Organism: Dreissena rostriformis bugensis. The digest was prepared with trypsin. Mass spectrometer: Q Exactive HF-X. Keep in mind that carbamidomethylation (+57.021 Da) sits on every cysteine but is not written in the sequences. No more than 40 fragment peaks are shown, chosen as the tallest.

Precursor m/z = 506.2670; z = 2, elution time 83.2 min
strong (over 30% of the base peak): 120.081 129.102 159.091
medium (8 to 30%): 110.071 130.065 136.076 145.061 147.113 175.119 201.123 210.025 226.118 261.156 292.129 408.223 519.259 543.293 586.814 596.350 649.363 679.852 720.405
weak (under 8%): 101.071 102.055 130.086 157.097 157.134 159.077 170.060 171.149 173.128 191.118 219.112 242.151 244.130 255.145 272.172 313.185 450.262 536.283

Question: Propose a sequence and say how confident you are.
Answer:
* SGFAIQFNK: 0.99

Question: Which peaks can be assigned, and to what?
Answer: Q immonium at 101.071, F immonium at 120.081, y1-18 at 129.102, y1-17 at 130.086, b2 at 145.061, y1 at 147.113, y2-17 at 244.130, y2 at 261.156, b3 at 292.129, int. AIQ at 313.185, y3 at 408.223, y4-17 at 519.259, y4 at 536.283, y5 at 649.363, y6 at 720.405

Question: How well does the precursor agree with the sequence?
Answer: The calculated value is m/z 506.2665, and the resulting error is +0.9 ppm.

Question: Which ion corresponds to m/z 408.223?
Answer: You are looking at y3 at m/z 408.223, which corresponds to the last 3 residues (FNK), charge 1+.

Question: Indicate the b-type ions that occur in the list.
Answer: b2 and b3.